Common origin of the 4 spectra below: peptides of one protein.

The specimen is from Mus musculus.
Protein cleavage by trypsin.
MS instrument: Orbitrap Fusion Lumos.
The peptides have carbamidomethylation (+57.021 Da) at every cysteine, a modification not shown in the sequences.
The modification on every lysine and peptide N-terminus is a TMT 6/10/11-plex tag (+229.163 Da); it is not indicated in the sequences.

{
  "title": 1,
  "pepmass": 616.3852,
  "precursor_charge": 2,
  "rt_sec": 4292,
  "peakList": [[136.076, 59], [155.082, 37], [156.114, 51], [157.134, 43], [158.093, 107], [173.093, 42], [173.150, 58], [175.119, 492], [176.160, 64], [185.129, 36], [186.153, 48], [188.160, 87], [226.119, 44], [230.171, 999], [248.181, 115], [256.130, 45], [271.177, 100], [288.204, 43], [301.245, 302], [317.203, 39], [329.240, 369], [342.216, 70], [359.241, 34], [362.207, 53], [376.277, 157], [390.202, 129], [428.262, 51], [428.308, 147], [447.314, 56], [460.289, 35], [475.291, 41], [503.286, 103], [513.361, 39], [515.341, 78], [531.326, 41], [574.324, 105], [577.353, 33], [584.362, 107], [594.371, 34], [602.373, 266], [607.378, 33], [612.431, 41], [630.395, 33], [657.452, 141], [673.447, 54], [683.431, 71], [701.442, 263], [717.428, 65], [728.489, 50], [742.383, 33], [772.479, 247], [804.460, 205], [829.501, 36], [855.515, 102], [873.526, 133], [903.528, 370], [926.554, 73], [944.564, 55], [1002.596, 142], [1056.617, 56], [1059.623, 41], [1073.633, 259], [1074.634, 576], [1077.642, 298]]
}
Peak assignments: 175.12 [y1 +R]; 288.20 [y2 +L]; 359.24 [y3 +A]; 460.29 [y4 +T]; 531.33 [y5 +A]; 630.40 [y6 +V]; 717.43 [y7 +S]; 804.46 [y8 +S]; 903.53 [y9 +V]; 329.24 [b1 +V]; 428.31 [b2 +V]; 515.34 [b3 +S]; 602.37 [b4 +S]; 701.44 [b5 +V]; 772.48 [b6 +A]; 873.53 [b7 +T]; 944.56 [b8 +A]; 158.09 [y1-NH3]; 271.18 [y2-NH3]; 342.22 [y3-NH3]; 584.36 [b4-H2O]; 683.43 [b5-H2O]; 855.52 [b7-H2O]; 926.55 [b8-H2O]; 301.25 [a1]; 673.45 [a5]; 607.38 [precursor-H2O²⁺]; 155.08 [int(AT-H2O)]; 157.13 [int(AL-CO)]; 173.09 [int(AT)]; 185.13 [int(AL)]; 230.17 [whole tag]
Possible identities:
  VVSSVATALR, near certain

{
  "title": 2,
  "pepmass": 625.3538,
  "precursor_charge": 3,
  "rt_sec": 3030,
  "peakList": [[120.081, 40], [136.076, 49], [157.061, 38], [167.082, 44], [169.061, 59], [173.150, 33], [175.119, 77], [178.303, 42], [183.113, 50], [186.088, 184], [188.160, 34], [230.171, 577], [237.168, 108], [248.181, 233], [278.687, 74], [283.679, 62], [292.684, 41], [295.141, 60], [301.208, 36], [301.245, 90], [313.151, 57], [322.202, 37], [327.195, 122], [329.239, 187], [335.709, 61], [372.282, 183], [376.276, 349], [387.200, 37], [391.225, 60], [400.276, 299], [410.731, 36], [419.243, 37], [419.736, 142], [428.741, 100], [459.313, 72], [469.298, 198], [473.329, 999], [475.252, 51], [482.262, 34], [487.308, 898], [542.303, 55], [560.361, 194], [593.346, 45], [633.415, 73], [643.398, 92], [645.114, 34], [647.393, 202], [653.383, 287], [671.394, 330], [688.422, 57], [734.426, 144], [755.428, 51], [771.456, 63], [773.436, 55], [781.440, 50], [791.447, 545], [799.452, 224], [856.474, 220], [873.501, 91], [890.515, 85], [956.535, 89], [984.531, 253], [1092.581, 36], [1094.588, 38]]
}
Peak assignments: 376.28 [y1 +K]; 473.33 [y2 +P]; 237.17 [y2²⁺]; 560.36 [y3 +S]; 647.39 [y4 +S]; 734.43 [y5 +S]; 791.45 [y6 +G]; 890.52 [y7 +V]; 329.24 [b1 +V]; 400.28 [b2 +A]; 487.31 [b3 +S]; 671.39 [b5 +PS]; 799.45 [b6 +Q]; 856.47 [b7 +G]; 984.53 [b8 +Q]; 773.44 [y6-H2O]; 469.30 [b3-H2O]; 653.38 [b5-H2O]; 781.44 [b6-H2O]; 301.25 [a1]; 372.28 [a2]; 459.31 [a3]; 643.40 [a5]; 771.46 [a6]; 956.54 [a8]; 186.09 [int(QG)]; 295.14 [int(PSQ-H2O)]; 313.15 [int(PSQ)]; 230.17 [whole tag]
Possible identities:
  VASPSQGQVGSSSPK, near certain

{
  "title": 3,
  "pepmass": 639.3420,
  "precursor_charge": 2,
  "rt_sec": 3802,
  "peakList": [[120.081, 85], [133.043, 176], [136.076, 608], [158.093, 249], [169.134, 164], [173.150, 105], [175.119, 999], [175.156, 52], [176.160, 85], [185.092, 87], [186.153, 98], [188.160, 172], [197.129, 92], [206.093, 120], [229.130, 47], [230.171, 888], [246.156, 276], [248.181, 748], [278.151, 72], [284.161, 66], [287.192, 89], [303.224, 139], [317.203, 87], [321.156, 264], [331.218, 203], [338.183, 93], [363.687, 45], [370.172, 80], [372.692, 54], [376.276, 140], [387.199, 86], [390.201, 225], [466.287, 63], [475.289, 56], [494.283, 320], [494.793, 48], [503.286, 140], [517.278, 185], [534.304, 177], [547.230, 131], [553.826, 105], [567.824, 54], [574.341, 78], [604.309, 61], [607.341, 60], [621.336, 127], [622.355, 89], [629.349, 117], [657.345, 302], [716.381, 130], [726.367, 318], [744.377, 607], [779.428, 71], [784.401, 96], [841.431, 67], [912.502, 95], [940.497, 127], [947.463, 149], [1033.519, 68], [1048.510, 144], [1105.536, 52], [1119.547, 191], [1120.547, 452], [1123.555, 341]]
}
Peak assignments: 175.12 [y1 +R]; 338.18 [y2 +Y]; 534.30 [y4 +PV]; 621.34 [y5 +S]; 784.40 [y6 +Y]; 947.46 [y7 +Y]; 331.22 [b1 +T]; 494.28 [b2 +Y]; 657.35 [b3 +Y]; 744.38 [b4 +S]; 841.43 [b5 +P]; 940.50 [b6 +V]; 158.09 [y1-NH3]; 321.16 [y2-NH3]; 517.28 [y4-NH3]; 604.31 [y5-NH3]; 726.37 [b4-H2O]; 303.22 [a1]; 466.29 [a2]; 629.35 [a3]; 716.38 [a4]; 912.50 [a6]; 169.13 [int(PV-CO)]; 185.09 [int(SP)]; 197.13 [int(PV)]; 284.16 [int(SPV)]; 136.08 [Imm-Y]; 230.17 [whole tag]
Possible identities:
  TYYSPVYR, near certain

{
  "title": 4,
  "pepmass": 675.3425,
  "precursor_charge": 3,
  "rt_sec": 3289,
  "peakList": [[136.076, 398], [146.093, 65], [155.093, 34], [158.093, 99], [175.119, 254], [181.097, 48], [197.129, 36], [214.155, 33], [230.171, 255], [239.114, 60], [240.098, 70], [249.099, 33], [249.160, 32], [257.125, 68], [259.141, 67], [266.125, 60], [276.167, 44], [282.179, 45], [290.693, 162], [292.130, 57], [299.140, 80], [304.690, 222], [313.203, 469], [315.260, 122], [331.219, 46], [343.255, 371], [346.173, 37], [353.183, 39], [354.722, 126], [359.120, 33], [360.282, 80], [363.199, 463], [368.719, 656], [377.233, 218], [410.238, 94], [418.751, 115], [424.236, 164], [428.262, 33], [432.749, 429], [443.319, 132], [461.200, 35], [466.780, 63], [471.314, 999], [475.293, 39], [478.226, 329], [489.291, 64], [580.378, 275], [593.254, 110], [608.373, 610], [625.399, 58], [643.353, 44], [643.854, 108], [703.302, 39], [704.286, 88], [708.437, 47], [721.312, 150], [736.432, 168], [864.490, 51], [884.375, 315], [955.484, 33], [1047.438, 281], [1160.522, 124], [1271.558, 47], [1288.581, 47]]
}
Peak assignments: 175.12 [y1 +R]; 276.17 [y2 +T]; 363.20 [y3 +S]; 478.23 [y4 +D]; 593.25 [y5 +D]; 721.31 [y6 +Q]; 884.38 [y7 +Y]; 1047.44 [y8 +Y]; 1160.52 [y9 +L]; 1288.58 [y10 +Q]; 343.26 [b1 +L]; 471.31 [b2 +Q]; 608.37 [b3 +H]; 304.69 [b3²⁺]; 736.43 [b4 +Q]; 368.72 [b4²⁺]; 864.49 [b5 +Q]; 432.75 [b5²⁺]; 489.29 [b6²⁺ +L]; 158.09 [y1-NH3]; 259.14 [y2-NH3]; 346.17 [y3-NH3]; 461.20 [y4-NH3]; 703.30 [y6-H2O]; 704.29 [y6-NH3]; 1271.56 [y10-NH3]; 424.24 [b5-NH3²⁺]; 643.35 [b8-H2O²⁺]; 315.26 [a1]; 443.32 [a2]; 580.38 [a3]; 708.44 [a4]; 257.13 [int(QQ)]; 266.13 [int(QH)]; 292.13 [int(YQ)]; 359.12 [int(QDD)]; 136.08 [Imm-Y]; 230.17 [whole tag]
Possible identities:
  LQHQQLYYQDDSTR, near certain

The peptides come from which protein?
Plakophilin-4 (Pkp4, Q68FH0).

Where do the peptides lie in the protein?
VASPSQGQVGSSSPK (324-338), TYYSPVYR (418-425), VVSSVATALR (887-896), LQHQQLYYQDDSTR (1108-1121).

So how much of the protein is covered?
Residue count: 47 covered of 1190 total (4%).